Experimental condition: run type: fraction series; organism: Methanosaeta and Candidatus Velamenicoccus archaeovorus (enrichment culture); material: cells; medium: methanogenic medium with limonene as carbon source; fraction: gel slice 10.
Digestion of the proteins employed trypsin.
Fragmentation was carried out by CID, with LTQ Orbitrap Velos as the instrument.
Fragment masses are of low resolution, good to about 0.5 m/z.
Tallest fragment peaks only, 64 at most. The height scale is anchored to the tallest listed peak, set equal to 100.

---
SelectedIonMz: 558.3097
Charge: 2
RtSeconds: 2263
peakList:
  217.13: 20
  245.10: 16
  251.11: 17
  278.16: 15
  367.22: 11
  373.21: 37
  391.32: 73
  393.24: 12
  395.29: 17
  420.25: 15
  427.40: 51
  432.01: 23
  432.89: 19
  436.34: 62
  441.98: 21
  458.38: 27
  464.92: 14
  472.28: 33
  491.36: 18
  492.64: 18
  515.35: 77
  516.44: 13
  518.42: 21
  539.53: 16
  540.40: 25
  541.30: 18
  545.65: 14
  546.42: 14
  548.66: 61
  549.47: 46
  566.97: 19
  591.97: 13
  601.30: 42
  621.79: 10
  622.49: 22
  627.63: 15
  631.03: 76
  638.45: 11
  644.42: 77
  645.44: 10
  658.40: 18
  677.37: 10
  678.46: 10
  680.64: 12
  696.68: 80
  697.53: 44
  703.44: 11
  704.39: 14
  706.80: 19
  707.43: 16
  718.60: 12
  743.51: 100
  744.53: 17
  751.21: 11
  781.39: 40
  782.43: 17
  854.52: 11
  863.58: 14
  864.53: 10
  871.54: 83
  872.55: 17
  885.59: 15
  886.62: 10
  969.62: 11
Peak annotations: 458.38 [y4], 515.35 [y5 +G], 644.42 [y6 +E], 743.51 [y7 +V], 871.54 [y8 +Q], 436.34 [y8++], 245.10 [b2 +ML], 373.21 [b3 +Q], 472.28 [b4 +V], 601.30 [b5 +E], 658.40 [b6 +G], 969.62 [b9 +PTL], 854.52 [y8-NH3], 217.13 [a2], 516.44 [y5 13C], 645.44 [y6 13C], 744.53 [y7 13C], 872.55 [y8 13C]
Plausible peptides:
  MLQVEGPTLK: 0.99
Formula: C49H86N12O15S; Monoisotopic mass: 1114.6056 Da; Precursor error: -0.7 ppm; Backbone bonds with an ion: 6 of 9; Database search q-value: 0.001